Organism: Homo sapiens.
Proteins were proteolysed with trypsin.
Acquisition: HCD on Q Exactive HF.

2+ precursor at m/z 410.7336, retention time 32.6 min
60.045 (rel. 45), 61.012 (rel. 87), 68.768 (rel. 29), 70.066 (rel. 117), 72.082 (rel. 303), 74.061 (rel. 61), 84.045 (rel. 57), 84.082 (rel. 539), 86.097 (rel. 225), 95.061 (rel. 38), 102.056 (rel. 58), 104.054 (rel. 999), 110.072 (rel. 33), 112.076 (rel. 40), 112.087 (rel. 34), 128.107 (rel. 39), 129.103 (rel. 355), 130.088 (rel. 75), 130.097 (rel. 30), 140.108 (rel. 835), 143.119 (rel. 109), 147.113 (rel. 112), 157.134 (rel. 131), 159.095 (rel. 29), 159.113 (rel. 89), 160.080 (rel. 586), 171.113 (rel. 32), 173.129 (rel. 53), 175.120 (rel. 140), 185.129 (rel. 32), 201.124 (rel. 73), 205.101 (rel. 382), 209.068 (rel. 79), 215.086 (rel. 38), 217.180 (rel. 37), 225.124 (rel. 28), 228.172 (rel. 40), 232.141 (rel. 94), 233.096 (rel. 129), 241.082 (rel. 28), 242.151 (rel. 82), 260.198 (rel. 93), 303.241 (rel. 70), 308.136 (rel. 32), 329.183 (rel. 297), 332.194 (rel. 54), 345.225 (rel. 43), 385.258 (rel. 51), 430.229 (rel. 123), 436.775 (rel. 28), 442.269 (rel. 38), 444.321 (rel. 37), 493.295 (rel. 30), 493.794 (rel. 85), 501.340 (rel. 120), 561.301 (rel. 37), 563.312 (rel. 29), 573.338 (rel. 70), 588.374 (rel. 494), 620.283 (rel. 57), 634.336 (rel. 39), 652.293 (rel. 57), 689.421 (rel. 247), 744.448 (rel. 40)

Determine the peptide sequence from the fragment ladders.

Taking the precursor at m/z 410.7336 with its charge of 2+, we get a neutral mass of 819.453 Da.

y ions read from the C-terminal end; the starting point is water plus a proton (19.018):
y1 147.113: +128.095 = K
y2 260.198: +113.085 = L/I
y(n) 444.321: +184.123 = a gap that could be A + L/I
y(n) 501.340: +57.019 = G
y(n) 588.374: +87.034 = S
y(n) 689.421: +101.047 = T
End of the y ladder to MH+: 131.04 = M

That gives MTSG[gap 184.123]LK; these steps do not settle the rest. I and L are not distinguished.

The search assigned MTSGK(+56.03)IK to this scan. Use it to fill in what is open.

- K(+56.03): calculated 184.121, observed 184.123
Whole peptide: calculated 819.452 Da, measured 819.453.

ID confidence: probable, 90%
Peak identities: 104.05 = imm M; 84.08 = imm K-NH3; 588.37 = y_5; 205.10 = a_2; 129.10 = y_1-H2O; 329.18 = int(SGK(+56.03)); 689.42 = y_6; 86.10 = imm L/I; 233.10 = b_2; 430.23 = int(TSGK(+56.03)); 501.34 = y_4; 147.11 = y_1; 260.20 = y_2; 130.09 = y_1-NH3; 74.06 = imm T; 60.05 = imm S; 215.09 = b_2-H2O; 442.27 = int(SGK(+56.03)I); 444.32 = y_3